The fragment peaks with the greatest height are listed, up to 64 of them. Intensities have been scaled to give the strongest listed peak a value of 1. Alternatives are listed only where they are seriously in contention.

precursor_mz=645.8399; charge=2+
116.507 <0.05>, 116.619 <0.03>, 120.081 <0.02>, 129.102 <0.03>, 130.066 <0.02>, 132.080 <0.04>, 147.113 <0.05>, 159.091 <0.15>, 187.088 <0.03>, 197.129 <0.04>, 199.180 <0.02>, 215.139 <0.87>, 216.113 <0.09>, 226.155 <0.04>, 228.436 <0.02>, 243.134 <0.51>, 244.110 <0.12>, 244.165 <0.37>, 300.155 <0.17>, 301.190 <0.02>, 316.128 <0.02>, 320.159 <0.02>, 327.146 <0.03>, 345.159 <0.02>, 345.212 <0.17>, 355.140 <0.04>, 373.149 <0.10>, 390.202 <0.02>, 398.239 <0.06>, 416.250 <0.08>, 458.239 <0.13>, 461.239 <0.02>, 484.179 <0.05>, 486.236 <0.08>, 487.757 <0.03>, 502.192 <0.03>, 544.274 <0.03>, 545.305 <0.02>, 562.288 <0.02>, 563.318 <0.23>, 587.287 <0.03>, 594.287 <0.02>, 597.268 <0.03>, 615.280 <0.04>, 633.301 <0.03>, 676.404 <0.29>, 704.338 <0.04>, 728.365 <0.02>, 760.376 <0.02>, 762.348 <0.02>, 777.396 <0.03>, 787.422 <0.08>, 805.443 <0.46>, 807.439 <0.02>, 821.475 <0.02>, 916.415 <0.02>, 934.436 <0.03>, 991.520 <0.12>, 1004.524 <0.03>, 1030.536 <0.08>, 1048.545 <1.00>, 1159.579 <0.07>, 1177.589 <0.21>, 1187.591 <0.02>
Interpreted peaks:
147.113 y1
244.165 y2
345.212 y3
416.250 y4
563.318 y5
676.404 y6
805.443 y7
991.520 y8
1048.545 y9
1177.589 y10
243.134 b2
300.155 b3
486.236 b4
615.280 b5
728.365 b6
129.102 y1-H2O
226.155 y2-H2O
398.239 y4-H2O
545.305 y5-H2O
487.757 y8-NH3 2+
1030.536 y9-H2O
1159.579 y10-H2O
597.268 b5-H2O
215.139 a2
458.239 a4
216.113 int. GW-CO
244.110 int. GW
316.128 int. WE
320.159 int. FAT
355.140 int. EGW-H2O
373.149 int. EGW
390.202 int. ELF
461.239 int. ELFA
502.192 int. EGWE
120.081 imm(F)
159.091 imm(W)
Plausible peptides:
  LEGWELFATPK (almost certain)
Mods: none | Chemical formula: C62H91N13O17 | Mass error: -0.3 ppm | Bond coverage: 10 of 10

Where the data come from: Species of origin: Rattus norvegicus. The sample: material: decellularized polycaprolactone fiber reinforced biotube. Peptides were generated by digestion with trypsin. Acquired on Orbitrap Fusion with HCD.